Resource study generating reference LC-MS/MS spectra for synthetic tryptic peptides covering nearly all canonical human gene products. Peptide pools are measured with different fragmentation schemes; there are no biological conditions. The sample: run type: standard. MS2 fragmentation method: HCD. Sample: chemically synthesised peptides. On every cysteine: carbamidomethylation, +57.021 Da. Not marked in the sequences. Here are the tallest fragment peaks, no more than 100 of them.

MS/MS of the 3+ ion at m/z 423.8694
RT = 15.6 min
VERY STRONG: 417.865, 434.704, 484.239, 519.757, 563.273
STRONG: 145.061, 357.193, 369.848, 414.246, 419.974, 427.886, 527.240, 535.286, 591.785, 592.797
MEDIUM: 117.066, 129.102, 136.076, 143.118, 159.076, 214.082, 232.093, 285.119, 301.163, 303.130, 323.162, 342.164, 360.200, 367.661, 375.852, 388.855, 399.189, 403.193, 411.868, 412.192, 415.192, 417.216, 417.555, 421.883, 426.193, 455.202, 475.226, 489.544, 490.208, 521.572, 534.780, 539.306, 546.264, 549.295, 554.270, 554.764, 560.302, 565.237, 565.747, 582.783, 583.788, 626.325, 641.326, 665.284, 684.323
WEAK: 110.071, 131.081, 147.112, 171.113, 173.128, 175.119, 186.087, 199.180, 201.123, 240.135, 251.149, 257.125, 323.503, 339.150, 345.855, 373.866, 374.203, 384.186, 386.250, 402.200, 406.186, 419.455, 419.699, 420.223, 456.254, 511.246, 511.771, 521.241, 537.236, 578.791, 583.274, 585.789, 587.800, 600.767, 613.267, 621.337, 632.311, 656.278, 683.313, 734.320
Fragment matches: y9²⁺ 484.239; y11²⁺ 563.273; precursor-H2O³⁺ 417.865; y10²⁺ 519.757; y8²⁺ 434.704; y12²⁺ 591.785; b2 145.061; b3 232.093; b4-H2O 285.119; a2 117.066; y5 546.264; y3 360.200; y7²⁺ 399.189; y8-NH3²⁺ 426.193; y4 475.226; y11³⁺ 375.852; y11-NH3²⁺ 554.764; int SA 159.076; b4 303.130; y6²⁺ 342.164; b3-H2O 214.082; y12-H2O²⁺ 582.783; y11-H2O²⁺ 554.270; int AV-CO 143.118; b5 402.200; immonium H 110.071; y10-NH3²⁺ 511.246; int SA-CO 131.081; a5 374.203; y12-NH3²⁺ 583.274; int AN 186.087; int AV 171.113; b5-H2O 384.186; y1 175.119
Match: SGSAVANHADQGR, 0.99
Chemical formula: C49H80N20O20 | Calculated mass: 1268.5858 Da | Neutral mass: 1268.586 Da | Residues the ladder does not order: Q11-G12